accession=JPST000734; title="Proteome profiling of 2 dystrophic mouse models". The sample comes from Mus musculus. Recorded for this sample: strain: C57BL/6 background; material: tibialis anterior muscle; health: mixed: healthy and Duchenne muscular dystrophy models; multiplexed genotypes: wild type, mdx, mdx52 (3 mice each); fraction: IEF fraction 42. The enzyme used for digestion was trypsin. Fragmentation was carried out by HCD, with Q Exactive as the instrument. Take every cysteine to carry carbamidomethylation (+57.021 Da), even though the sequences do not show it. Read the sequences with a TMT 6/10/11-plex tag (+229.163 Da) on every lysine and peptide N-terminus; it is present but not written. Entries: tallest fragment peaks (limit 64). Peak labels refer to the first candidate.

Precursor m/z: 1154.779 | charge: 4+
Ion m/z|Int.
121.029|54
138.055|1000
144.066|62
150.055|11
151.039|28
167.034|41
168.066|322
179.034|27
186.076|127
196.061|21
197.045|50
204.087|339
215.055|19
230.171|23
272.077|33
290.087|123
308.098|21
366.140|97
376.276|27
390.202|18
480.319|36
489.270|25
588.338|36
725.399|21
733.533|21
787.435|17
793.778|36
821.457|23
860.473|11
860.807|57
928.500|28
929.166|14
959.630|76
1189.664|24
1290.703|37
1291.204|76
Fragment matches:
| m/z | ion |
|---|---|
| 138.055 | HexNAc fragment |
| 144.066 | HexNAc fragment |
| 168.066 | HexNAc-2H2O |
| 186.076 | HexNAc-H2O |
| 204.087 | HexNAc |
| 230.171 | tag ion |
| 290.087 | NeuGc-H2O |
| 308.098 | NeuGc |
| 366.140 | HexHexNAc |
| 376.276 | y1 |
| 390.202 | b1 |
| 480.319 | y4^2 |
| 489.270 | b2 |
| 588.338 | b3 |
| 725.399 | b4 |
| 733.533 | y2 |
| 860.807 | Y1^3 |
| 928.500 | Y2^3 |
| 959.630 | y4 |
| 1290.703 | Y1^2 |
| 1291.204 | Y1^2 iso1 |
Peptide call: CVVHYEN[+2236.7623]STVPEKK via the M+2 peak [fairly confident, 90%]
Modified residues: an N-glycan of composition HexNAc4Hex5NeuGc2 on N7 | Bond coverage: 7 of 13 | Protein match: Haptoglobin (Hp, Q61646) | Position in protein: 250-263 | Species: Mus musculus | Neutral mass: 4615.087 Da (M+2 peak)